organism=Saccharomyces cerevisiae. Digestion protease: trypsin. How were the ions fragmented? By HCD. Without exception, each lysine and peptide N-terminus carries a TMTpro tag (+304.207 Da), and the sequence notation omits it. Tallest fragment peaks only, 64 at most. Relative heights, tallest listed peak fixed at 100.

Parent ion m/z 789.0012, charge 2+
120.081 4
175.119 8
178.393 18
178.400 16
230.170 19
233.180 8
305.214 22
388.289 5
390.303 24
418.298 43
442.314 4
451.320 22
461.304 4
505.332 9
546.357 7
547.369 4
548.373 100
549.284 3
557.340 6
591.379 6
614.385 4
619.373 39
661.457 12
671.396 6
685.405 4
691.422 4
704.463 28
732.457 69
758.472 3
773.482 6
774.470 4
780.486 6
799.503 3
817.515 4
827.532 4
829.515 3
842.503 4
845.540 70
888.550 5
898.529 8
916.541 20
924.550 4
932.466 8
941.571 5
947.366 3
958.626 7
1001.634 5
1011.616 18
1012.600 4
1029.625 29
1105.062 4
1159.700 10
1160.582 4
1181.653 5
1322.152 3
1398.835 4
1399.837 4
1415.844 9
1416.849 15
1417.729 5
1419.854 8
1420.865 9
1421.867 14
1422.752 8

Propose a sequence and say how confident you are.
ISNLPSLPK [very high]

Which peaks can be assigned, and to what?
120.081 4 unknown
175.119 8 unknown
178.393 18 unknown
178.400 16 unknown
230.170 19 unknown
233.180 8 unknown
305.214 22 whole tag
388.289 5 unknown
390.303 24 a1
418.298 43 b1
442.314 4 unknown
451.320 22 y1
461.304 4 unknown
505.332 9 b2
546.357 7 unknown
547.369 4 unknown
548.373 100 y2
549.284 3 unknown
557.340 6 unknown
591.379 6 a3
614.385 4 unknown
619.373 39 b3
661.457 12 y3
671.396 6 unknown
685.405 4 unknown
691.422 4 unknown
704.463 28 a4
732.457 69 b4
758.472 3 unknown
773.482 6 unknown
774.470 4 unknown
780.486 6 parent-NH3^2
799.503 3 unknown
817.515 4 unknown
827.532 4 y5-H2O
829.515 3 b5
842.503 4 unknown
845.540 70 y5
888.550 5 a6
898.529 8 b6-H2O
916.541 20 b6
924.550 4 unknown
932.466 8 unknown
941.571 5 unknown
947.366 3 unknown
958.626 7 y6
1001.634 5 a7
1011.616 18 b7-H2O
1012.600 4 b7-NH3
1029.625 29 b7
1105.062 4 unknown
1159.700 10 y8
1160.582 4 unknown
1181.653 5 unknown
1322.152 3 unknown
1398.835 4 unknown
1399.837 4 unknown
1415.844 9 unknown
1416.849 15 unknown
1417.729 5 unknown
1419.854 8 unknown
1420.865 9 unknown
1421.867 14 unknown
1422.752 8 unknown